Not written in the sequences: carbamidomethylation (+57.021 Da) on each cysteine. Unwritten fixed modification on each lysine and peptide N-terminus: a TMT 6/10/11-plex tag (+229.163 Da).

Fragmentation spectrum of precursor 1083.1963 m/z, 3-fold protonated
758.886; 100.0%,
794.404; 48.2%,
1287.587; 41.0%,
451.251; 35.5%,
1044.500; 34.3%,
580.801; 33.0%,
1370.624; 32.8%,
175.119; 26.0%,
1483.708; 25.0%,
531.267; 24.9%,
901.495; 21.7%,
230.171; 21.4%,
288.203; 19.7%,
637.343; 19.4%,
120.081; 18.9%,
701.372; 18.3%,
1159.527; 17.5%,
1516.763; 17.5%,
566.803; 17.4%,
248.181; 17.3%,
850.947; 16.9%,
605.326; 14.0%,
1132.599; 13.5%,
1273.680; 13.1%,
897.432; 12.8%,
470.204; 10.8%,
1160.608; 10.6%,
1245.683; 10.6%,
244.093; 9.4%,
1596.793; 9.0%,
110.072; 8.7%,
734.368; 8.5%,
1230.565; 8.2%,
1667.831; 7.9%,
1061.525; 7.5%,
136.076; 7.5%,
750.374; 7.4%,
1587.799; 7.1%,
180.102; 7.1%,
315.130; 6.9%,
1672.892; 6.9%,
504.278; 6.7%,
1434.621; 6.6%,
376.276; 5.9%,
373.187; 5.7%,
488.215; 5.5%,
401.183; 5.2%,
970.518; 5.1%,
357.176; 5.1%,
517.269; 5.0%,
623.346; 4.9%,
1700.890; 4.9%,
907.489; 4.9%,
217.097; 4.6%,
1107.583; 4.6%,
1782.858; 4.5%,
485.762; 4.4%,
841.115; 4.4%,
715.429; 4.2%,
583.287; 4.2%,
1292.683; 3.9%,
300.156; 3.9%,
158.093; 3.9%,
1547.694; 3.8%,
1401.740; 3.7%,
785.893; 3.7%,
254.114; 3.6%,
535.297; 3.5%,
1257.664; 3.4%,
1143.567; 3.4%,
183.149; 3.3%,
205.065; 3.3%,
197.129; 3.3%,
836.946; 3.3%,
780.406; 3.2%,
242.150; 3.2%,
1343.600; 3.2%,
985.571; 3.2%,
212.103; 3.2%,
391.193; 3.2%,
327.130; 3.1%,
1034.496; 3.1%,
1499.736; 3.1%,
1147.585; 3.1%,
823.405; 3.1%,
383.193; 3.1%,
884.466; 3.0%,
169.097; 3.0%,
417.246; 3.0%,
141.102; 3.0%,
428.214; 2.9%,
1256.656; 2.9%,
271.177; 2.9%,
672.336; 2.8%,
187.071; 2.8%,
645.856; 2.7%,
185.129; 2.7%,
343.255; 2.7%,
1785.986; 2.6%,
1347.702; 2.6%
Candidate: SRIEADCVIQDALLM[Oxidation]GADFYETSELR (confidence 99%)
Modifications: oxidation on M15 | Theoretical neutral mass: 3246.5740 Da | Mass error: -2.1 ppm | Intensity explained: 80% | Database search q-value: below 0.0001 | Neutral mass: 3246.567 Da
Peaks accounted for: 120.081: imm F; 136.076: imm Y; 158.093: y1-NH3; 175.119: y1; 185.129: int. AL; 187.071: int. AD; 205.065: int. M[Oxidation]G; 230.171: tag ion; 242.150: int. IQ; 244.093: int. QD; 271.177: y2-NH3; 288.203: y2; 300.156: int. DAL; 315.130: int. QDA; 357.176: int. IQD; 373.187: int. CVI; 417.246: y3; 428.214: int. IQDA; 451.251: b6++; 488.215: int. DCVI; 504.278: y4; 531.267: b7++; 580.801: b8++; 605.326: y5; 637.343: b9++; 701.372: b10++; 715.429: b4; 734.368: y6; 750.374: b11-NH3++; 758.886: b11++; 785.893: b12-NH3++; 794.404: b12++; 850.947: b13++; 884.466: b6-NH3; 897.432: y7; 901.495: b6; 907.489: b14++; 1044.500: y8; 1061.525: b7; 1143.567: b8-NH3; 1159.527: y9; 1230.565: y10; 1245.683: a9; 1256.656: b9-NH3; 1257.664: b9-NH3 isotope; 1273.680: b9; 1287.587: y11; 1370.624: y12-CH4SO; 1401.740: b10; 1434.621: y12; 1483.708: y13-CH4SO; 1499.736: b11-NH3; 1516.763: b11; 1547.694: y13; 1587.799: b12; 1596.793: y14-CH4SO; 1667.831: y15-CH4SO; 1672.892: a13; 1700.890: b13; 1782.858: y16-CH4SO

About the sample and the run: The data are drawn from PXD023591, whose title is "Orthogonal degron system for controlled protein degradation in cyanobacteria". The sample was sourced from Synechococcus elongatus PCC 7942 = FACHB-805. Protein digestion was performed with trypsin.